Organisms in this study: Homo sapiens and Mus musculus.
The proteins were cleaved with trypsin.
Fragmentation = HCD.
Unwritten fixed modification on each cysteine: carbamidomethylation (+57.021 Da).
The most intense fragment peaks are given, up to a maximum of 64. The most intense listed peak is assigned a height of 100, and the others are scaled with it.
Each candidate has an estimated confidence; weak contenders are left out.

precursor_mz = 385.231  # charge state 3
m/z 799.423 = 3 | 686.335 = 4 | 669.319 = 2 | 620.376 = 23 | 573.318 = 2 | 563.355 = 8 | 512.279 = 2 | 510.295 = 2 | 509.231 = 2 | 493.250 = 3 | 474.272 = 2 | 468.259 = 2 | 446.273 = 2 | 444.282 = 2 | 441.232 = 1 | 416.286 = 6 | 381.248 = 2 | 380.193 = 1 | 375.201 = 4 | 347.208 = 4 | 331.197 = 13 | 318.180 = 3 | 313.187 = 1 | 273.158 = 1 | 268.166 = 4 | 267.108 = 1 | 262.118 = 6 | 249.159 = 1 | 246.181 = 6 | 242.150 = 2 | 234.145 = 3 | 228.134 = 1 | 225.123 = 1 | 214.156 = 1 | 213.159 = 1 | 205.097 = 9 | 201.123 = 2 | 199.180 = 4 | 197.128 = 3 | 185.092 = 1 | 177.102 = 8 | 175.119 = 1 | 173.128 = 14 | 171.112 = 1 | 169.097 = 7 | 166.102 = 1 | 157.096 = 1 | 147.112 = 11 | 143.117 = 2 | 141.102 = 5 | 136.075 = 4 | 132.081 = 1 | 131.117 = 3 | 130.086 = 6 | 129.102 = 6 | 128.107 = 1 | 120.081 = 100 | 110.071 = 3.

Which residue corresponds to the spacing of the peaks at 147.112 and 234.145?
The observed gap, 87.033, agrees with the residue mass of serine (S), 87.032.

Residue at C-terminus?
That is lysine (K).

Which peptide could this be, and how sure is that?
SIPAVLEIPSK
Reliability: very high, 99%
Also possible: none

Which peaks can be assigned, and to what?
a2 (173.128), y3 (331.197), y1 (147.112), b6-18 (563.355), y1-17 (130.086), y1-18 (129.102), internal-PAV (268.166), y2 (234.145), y4 (444.282), b2 (201.123), internal-PAVLE (510.295), internal-IPAV (381.248), y5 (573.318), y3-18^2 (157.096), y3^2 (166.102), y3-18 (313.187)

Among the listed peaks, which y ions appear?
y1, y2, y3, y4 and y5.

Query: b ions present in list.
b2.

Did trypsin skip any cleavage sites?
None were missed.